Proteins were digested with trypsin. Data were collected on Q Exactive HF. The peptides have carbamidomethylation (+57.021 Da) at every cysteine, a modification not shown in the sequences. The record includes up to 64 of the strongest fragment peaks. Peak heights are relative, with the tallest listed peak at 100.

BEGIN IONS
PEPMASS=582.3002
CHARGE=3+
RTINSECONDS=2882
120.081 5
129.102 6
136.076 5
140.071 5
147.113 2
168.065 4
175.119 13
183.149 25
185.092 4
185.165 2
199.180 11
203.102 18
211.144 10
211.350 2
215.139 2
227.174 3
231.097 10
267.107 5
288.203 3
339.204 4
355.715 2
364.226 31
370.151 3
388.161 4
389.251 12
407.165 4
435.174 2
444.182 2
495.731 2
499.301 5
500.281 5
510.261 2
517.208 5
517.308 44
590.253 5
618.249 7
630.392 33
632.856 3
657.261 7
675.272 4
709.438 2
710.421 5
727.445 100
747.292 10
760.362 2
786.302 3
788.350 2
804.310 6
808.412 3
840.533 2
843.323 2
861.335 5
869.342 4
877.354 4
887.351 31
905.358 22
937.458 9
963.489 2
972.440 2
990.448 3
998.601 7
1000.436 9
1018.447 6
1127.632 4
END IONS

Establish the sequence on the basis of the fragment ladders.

For precursor m/z 582.3002 and charge 3+: neutral mass 1743.879 Da.

y ladder, starting at 19.018 for water plus a proton, read from the C-terminus:
y1 175.119: +156.101 = R
y2 288.203: +113.084 = L/I
y3 389.251: +101.048 = T
y4 517.308: +128.057 = Q
y5 630.392: +113.084 = L/I
y6 727.445: +97.053 = P
y7 840.533: +113.088 = L/I
y9 998.601: +158.068 = maybe A + S, or G + T; order not shown
y10 1127.632: +129.031 = E
Beyond the last y ion, up to the whole peptide (MH+): 617.25 = a gap of unknown composition

b series (read from the N-terminus; start 1.007, a proton):
b2 231.097: +230.090 = maybe E + T, or M + V; order not shown
b 618.249: +387.152 = a gap of unknown composition
b 747.292: +129.043 = E
b 804.310: +57.018 = G
b 905.358: +101.048 = T
b 1018.447: +113.089 = L/I

Partial sequence: (230.090 Da)(387.152 Da)EGTLPLQTLR. L stands for leucine or isoleucine, which have the same mass.

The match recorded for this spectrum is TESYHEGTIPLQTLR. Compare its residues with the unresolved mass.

TE accounts for the 230.090 gap (calc. 230.090).
SYH accounts for the 387.152 gap (calc. 387.154).
The peptide's calculated mass is 1743.879 Da.

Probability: 0.99
Annotated peaks: 136.076 is imm(Y), 175.119 is y1, 183.149 is int. IP-CO, 203.102 is a2, 211.144 is int. IP, 215.139 is int. TI, 231.097 is b2, 267.107 is int. HE, 288.203 is y2, 339.204 is int. PLQ, 355.715 is y6-NH3(2+), 364.226 is y6(2+), 370.151 is int. SYH-H2O, 388.161 is int. SYH, 389.251 is y3, 444.182 is b8-H2O(2+), 499.301 is y4-H2O, 500.281 is y4-NH3, 517.308 is y4, 590.253 is a5, 618.249 is b5, 630.392 is y5, 632.856 is y11(2+), 709.438 is y6-H2O, 710.421 is y6-NH3, 727.445 is y6, 747.292 is b6, 786.302 is b7-H2O, 804.310 is b7, 840.533 is y7, 887.351 is b8-H2O, 905.358 is b8, 990.448 is a9, 998.601 is y9, 1000.436 is b9-H2O, 1018.447 is b9, 1127.632 is y10